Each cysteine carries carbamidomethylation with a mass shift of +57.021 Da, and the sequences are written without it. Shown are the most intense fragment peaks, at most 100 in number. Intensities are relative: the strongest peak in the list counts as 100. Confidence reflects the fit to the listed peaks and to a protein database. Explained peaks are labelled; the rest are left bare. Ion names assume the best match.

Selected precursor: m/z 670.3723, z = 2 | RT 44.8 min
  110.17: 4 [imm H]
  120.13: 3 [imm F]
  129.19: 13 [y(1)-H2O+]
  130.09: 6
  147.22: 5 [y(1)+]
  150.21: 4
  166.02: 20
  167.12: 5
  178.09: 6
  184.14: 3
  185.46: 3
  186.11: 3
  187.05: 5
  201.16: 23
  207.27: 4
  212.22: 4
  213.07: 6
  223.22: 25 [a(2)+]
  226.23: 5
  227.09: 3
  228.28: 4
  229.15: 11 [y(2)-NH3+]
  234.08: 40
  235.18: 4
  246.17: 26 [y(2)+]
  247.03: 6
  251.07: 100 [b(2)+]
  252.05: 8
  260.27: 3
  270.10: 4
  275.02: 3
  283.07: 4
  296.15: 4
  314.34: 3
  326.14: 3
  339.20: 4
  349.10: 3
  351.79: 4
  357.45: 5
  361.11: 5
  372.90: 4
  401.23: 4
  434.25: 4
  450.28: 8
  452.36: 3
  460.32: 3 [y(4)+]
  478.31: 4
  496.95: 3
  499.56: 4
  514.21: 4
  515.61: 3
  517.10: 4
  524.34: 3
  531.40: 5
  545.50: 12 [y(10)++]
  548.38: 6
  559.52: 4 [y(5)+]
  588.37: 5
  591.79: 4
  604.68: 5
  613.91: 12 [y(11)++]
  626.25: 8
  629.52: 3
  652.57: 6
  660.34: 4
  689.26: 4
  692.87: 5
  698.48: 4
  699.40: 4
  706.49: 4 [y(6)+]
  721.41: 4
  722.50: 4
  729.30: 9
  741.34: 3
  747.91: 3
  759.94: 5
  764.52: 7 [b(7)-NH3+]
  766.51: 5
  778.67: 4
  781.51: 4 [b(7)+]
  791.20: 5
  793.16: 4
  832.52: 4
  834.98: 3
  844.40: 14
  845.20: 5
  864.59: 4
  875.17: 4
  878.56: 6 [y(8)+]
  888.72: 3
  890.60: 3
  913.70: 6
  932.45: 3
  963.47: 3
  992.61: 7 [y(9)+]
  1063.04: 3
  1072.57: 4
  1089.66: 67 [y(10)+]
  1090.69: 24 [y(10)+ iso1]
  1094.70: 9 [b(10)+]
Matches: {"LHPNATFVVDVK": "99%"}
Mods: none | Calculated monoisotopic mass: 1338.7296 Da | Precursor mass error: +0.3 ppm | Explained intensity: 45% | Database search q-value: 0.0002 | Measured neutral mass: 1338.730 Da

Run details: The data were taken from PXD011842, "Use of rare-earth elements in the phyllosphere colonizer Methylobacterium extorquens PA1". The biological source of the sample is Methylorubrum extorquens PA1. Experimental condition: strain: PA1; material: bacterial cells. Digestion: trypsin. The instrument was Orbitrap Fusion, and the fragmentation method was HCD. Fragment masses are of low resolution, good to about 0.5 m/z.